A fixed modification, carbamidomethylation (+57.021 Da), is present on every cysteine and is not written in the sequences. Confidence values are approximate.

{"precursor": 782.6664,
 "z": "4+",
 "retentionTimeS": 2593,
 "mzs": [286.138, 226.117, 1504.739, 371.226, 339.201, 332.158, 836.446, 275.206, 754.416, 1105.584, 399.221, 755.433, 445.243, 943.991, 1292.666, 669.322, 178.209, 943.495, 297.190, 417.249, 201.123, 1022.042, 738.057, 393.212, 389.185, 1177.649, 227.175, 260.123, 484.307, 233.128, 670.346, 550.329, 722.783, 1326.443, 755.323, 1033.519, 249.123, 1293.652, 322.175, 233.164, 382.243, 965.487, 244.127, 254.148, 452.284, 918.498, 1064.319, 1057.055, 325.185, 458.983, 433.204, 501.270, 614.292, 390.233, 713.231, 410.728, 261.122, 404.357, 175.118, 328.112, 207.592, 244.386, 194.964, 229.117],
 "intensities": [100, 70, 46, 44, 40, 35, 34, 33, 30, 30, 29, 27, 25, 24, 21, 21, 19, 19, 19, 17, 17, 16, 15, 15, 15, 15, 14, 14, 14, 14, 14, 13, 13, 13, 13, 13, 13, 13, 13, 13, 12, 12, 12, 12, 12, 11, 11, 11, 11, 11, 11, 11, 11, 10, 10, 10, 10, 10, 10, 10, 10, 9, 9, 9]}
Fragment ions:
- 275.206: y2 +KK
- 390.233: y3 +D
- 836.446: y7
- 965.487: y8 +E
- 1177.649: y10 +VL
- 1292.666: y11 +D
- 1504.739: y13 +PN(deam)
- 943.495: y17(2+)
- 1057.055: y20(2+) +AGV
- 1105.584: y21(2+) +P
- 286.138: b3 +IGD
- 399.221: b4 +I
- 371.226: a4
- 226.117: internal PAG
- 254.148: internal VGP
- 260.123: internal TGT
- 325.185: internal PAGV
- 328.112: internal PN(deam)D
- 382.243: internal GPVK
- 943.991: y17(2+) M+1
Peptide: IGDIIFTGTPAGVGPVKPN(deam)DVLEGFLEDKK
Certainty: 0.85
Lower-ranked matches: something unlisted (0.15)
Modified residues: deamidation on N19; Formula: C143H227N33O45; Monoisotopic mass: 3126.6489 Da; Mass error: -4.0 ppm; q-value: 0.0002; Neutral mass: 3126.636 Da; Stretches of unproven order: I1-D3, I5-T9, A11-V13, G14-K17, P18-N19, V21-L22, G24-E27

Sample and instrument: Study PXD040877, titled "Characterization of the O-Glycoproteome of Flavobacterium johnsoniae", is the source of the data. The biological material was derived from Flavobacterium johnsoniae UW101. Recorded for this sample: strain: UW101; material: soluble fraction; extract: SDS-PAGE gel bands, trypsin digest. Protease for the digest: trypsin. Tandem mass spectra were obtained on Orbitrap Fusion Lumos.